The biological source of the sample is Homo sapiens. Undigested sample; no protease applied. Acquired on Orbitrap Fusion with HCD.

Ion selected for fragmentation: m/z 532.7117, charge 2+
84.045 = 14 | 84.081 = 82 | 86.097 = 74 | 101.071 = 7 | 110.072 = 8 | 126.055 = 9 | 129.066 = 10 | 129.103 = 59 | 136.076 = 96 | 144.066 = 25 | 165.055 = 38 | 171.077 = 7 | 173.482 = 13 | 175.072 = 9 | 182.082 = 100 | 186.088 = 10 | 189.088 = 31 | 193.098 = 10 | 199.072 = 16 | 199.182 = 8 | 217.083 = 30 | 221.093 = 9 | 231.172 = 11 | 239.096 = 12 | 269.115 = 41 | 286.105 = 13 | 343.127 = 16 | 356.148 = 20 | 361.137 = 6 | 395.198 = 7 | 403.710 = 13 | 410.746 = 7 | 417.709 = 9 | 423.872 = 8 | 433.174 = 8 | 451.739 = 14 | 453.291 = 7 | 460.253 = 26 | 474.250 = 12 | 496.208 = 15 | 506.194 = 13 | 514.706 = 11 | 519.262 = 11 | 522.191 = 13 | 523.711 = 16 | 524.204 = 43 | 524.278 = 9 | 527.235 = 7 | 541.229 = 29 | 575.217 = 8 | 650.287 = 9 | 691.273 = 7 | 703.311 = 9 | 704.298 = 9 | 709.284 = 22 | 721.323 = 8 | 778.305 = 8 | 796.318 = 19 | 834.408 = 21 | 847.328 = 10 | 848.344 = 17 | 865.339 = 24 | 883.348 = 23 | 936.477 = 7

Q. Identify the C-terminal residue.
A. Tyrosine [Y].

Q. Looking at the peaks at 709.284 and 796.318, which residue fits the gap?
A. With a residue mass of 87.032, serine (S) matches the gap of 87.034.

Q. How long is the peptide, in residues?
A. 10 residues in total.

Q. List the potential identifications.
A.
1. DTSGYGQSSY - 0.99

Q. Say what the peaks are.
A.
  182.082 y1
  269.115 y2
  356.148 y3
  541.229 y5
  704.298 y6
  848.344 y8
  217.083 b2
  361.137 b4
  524.204 b5
  709.284 b7
  796.318 b8
  883.348 b9
  199.072 b2-H2O
  286.105 b3-H2O
  343.127 b4-H2O
  506.194 b5-H2O
  691.273 b7-H2O
  778.305 b8-H2O
  865.339 b9-H2O
  189.088 a2
  496.208 a5
  523.711 precursor-H2O++
  175.072 int. SS
  186.088 int. GQ
  193.098 int. GY-CO
  221.093 int. GY
  84.045 imm. Q-NH3
  101.071 imm. Q
  136.076 imm. Y